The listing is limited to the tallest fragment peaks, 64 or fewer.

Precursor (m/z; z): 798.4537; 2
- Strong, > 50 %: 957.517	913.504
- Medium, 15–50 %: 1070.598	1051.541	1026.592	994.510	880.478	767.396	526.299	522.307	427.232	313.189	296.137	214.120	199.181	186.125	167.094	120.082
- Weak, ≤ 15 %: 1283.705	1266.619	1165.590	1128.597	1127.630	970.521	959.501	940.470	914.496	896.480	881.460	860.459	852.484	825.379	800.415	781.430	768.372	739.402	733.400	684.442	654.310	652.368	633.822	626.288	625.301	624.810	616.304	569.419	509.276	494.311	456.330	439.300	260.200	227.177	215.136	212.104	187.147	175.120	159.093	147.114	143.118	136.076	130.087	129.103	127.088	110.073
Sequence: [+57.0215]-GVVNVLPGSGSLVGQR
Match confidence: medium, 75%
Peak annotations: y(1) (175.120), a(2) (186.125), b(2) (214.120), b(3) (313.189), b(4) (427.232), b(5)-NH3 (509.276), b(5) (526.299), y(9) (860.459), y(10) (957.517), y(11) (1070.598), y(13) (1283.705)

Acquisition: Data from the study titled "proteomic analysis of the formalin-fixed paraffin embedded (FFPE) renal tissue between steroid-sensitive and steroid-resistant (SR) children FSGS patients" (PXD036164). The analysed material came from Homo sapiens. Recorded for this sample: material: kidney biopsy, formalin-fixed paraffin-embedded; clinical group: focal segmental glomerulosclerosis (children). The sample was digested using trypsin. The spectra come from Q Exactive HF, and fragmentation was by HCD.